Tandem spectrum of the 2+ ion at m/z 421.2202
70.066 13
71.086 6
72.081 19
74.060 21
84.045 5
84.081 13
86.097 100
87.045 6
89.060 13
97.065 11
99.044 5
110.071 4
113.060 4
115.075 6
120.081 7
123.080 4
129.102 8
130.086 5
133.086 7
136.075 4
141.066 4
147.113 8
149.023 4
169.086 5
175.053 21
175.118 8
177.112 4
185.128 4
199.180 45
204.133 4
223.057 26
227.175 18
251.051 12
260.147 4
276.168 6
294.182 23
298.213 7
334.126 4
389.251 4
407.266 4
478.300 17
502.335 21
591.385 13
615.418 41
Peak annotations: {"74.060": "a1", "84.081": "K-NH3 immonium", "86.097": "L/I immonium", "120.081": "F immonium", "129.102": "y1-H2O", "130.086": "y1-NH3", "147.113": "y1", "185.128": "int IA", "223.057": "a2", "251.051": "b2", "276.168": "y2-H2O", "294.182": "y2", "298.213": "int IAI", "334.126": "int C[+45.9877]IA", "389.251": "y3-H2O", "407.266": "y3", "478.300": "y4", "591.385": "y5"}
First choice: TC[+45.9877]IAIFK
Estimated confidence: 0.99
Mods: methylthio (MMTS) blocking on C2
Calculated mass: 840.4238 Da
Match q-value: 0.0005
Protein's organism: Saccharomyces cerevisiae
Stretches of unproven order: T1-C2

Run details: Sample source (organism): Saccharomyces cerevisiae. The sample: material: whole cell lysate, affinity pulldown eluate; medium: YPD; time: mid-exponential phase. The proteins had been digested by trypsin. Measured on Q Exactive.